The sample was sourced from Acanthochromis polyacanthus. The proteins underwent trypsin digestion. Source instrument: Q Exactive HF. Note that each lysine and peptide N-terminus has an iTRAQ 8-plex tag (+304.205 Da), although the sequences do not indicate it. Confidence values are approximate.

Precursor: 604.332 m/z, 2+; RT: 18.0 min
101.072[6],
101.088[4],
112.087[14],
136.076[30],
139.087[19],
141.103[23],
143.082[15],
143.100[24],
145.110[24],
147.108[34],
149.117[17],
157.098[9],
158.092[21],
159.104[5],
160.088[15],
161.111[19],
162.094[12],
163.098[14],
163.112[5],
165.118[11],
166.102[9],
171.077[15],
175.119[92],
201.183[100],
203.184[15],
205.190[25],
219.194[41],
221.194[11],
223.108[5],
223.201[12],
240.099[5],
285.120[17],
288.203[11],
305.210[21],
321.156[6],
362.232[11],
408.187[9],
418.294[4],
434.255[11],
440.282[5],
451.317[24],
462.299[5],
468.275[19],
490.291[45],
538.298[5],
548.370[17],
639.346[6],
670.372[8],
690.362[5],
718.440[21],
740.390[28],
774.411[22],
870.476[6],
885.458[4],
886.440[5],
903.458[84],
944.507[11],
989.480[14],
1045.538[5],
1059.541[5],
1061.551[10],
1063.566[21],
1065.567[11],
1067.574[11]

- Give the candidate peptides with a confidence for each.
  YTTLSYR
Estimated confidence: firm

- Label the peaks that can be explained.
  112.09 imm(R-NH3); 136.08 imm(Y); 158.09 y1-NH3; 175.12 y1; 305.21 intact tag; 321.16 y2-NH3; 408.19 y3-NH3; 440.28 a1; 468.28 b1; 538.30 y4; 639.35 y5; 670.37 b3; 740.39 y6

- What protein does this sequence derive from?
  non-specific serine/threonine protein kinase (A0A3Q1GDP3), residues 219 to 225 (other genes whose proteins hold it: 9).

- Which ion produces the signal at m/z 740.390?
  Peak m/z 740.390 -> y6: the last 6 residues (TTLSYR), charge 1+.

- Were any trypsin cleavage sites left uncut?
  Count: 0.

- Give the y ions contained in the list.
  y1, y4, y5 and y6.